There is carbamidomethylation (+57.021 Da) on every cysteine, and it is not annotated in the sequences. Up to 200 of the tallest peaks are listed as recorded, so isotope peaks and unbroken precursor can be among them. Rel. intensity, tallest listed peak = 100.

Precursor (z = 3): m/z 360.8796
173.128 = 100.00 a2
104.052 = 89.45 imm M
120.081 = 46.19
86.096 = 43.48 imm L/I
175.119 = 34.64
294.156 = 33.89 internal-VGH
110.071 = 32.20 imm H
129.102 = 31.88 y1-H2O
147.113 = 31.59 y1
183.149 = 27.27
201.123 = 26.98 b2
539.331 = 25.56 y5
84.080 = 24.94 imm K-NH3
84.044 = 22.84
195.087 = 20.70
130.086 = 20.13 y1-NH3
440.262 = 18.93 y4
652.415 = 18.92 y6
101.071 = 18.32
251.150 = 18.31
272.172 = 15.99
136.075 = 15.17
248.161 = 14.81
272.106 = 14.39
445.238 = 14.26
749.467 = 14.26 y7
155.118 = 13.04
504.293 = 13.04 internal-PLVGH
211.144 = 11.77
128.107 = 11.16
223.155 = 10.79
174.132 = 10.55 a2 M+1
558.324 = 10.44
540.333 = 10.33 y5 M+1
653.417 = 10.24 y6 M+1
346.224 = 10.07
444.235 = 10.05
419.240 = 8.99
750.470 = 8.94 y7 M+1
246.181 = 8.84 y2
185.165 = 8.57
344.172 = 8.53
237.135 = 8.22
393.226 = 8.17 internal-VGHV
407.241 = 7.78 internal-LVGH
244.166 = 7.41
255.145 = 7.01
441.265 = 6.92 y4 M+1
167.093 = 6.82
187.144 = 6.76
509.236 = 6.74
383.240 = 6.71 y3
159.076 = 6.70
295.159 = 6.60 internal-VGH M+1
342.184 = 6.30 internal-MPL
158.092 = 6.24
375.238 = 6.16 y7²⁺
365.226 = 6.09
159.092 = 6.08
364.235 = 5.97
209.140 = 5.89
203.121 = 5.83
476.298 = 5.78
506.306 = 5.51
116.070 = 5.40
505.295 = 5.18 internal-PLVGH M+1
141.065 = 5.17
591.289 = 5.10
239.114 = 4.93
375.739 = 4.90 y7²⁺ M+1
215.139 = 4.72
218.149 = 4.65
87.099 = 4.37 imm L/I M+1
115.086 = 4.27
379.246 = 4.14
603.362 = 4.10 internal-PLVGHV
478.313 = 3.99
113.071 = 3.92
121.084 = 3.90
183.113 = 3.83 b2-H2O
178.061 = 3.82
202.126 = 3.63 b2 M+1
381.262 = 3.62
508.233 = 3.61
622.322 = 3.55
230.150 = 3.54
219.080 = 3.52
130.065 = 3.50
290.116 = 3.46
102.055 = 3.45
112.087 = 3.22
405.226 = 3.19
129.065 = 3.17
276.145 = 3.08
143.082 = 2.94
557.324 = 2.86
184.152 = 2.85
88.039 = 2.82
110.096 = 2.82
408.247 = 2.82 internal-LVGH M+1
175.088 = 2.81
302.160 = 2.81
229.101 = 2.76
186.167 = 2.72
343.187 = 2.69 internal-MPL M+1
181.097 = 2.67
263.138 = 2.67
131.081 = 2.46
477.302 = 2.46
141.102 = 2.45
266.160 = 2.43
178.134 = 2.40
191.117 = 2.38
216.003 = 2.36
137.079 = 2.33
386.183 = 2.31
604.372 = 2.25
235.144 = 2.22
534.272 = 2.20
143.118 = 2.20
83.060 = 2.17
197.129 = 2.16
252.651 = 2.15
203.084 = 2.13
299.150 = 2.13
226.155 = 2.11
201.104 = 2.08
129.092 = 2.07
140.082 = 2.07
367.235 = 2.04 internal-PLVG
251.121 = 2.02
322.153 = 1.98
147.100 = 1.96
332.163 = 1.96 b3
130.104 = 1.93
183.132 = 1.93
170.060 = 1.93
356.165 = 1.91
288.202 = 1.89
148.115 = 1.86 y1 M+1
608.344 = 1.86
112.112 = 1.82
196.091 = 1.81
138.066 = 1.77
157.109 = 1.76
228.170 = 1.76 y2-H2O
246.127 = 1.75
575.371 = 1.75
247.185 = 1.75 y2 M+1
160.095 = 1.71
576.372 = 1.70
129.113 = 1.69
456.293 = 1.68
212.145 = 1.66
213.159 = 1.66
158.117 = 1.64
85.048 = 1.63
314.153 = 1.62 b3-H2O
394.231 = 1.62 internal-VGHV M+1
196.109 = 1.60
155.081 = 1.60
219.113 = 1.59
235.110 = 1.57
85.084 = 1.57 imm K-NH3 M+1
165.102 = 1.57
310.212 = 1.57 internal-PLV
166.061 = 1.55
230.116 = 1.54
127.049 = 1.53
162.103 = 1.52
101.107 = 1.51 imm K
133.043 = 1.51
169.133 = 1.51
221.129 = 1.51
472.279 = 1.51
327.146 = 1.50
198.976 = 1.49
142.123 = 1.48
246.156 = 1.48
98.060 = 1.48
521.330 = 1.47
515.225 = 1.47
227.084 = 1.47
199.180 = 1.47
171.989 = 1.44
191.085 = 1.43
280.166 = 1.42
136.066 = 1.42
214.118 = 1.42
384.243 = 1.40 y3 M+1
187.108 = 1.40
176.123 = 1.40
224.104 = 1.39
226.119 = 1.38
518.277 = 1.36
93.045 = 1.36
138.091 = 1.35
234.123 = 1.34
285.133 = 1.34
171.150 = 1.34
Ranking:
#1 TVMPLVGHVK [firm, 99%]
Molecular formula: C49H85N13O12S | Monoisotopic mass: 1079.6161 Da | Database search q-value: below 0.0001 | Protein match: WD domain, G-beta repeat-containing protein (TGME49_243540, S8F6Y9) | Taxon: Toxoplasma gondii | Order not shown by the fragments: T1-V2

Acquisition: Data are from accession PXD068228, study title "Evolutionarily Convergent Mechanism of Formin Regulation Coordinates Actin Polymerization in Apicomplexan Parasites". Source species: Toxoplasma gondii ME49. Sample details: strain: ME49; extract: in-gel tryptic digest. Protein digestion was performed with trypsin. Instrument: Orbitrap Eclipse.